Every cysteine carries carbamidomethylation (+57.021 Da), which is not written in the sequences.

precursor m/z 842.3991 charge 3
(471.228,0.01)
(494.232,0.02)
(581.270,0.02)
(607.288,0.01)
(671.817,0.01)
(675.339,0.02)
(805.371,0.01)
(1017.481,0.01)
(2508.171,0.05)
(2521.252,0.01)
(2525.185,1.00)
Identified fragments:
* 675.339 = y(6)
* 494.232 = b(5)
* 581.270 = b(6) +S
* 607.288 = b(11)++
* 671.817 = b(12)++ +E
* 2525.185 = parent
Best candidate: IGADHSPYVICELSGNHNGSLER, probability 60%; alternatively something else, probability 40%

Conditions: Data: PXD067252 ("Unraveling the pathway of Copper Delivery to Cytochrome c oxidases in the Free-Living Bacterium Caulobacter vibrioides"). The analysed material came from Caulobacter vibrioides NA1000. Recorded for this sample: strain: NA1000; material: whole cells. For digestion, trypsin was used. Instrument = timsTOF Pro.